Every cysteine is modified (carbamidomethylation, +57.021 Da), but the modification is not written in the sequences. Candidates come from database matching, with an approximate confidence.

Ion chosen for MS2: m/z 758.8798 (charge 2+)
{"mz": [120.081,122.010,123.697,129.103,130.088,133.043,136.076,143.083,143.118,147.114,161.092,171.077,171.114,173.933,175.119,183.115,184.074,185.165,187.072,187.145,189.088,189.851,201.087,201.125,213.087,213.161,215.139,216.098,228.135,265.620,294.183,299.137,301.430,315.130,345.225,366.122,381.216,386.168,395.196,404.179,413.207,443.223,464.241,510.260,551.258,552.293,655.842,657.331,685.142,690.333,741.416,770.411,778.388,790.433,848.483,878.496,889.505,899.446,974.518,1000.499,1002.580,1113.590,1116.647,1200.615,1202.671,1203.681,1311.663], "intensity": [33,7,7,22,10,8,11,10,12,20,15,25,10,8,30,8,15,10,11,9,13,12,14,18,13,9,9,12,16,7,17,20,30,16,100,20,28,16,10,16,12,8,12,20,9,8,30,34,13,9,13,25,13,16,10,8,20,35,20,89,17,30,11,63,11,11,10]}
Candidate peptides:
1. STQSLTELFESFK, 99%
Formula: C68H105N15O24 | Mass error: -0.4 ppm | Matched intensity: 51% | Bonds covered: 11 of 12 | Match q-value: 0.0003 | Precursor neutral mass: 1515.745 Da
Fragment assignments:
* 1000.499 = y8
* 1200.615 = y10
* 899.446 = y7
* 657.331 = y5
* 120.081 = immonium F
* 1113.590 = y9
* 655.842 = y11-H2O++
* 381.216 = y3
* 171.077 = b2-H2O
* 770.411 = y6
* 129.103 = y1-H2O
* 510.260 = y4
* 299.137 = b3-H2O
* 147.114 = y1
* 201.125 = internal-SL
* 294.183 = y2
* 404.179 = b4
* 386.168 = b4-H2O
* 161.092 = a2
* 189.088 = b2
* 216.098 = internal-QS
* 1311.663 = y11-NH3
* 130.088 = y1-NH3
* 187.145 = internal-LT-CO
* 215.139 = internal-LT
* 183.115 = internal-SL-H2O

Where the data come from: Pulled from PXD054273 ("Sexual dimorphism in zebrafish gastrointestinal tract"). The analysed material came from Danio rerio. Recorded for this sample: material: gastrointestinal tract. The peptides come from proteins digested with trypsin. The mass spectrometer used was Q Exactive HF, with HCD as the fragmentation method.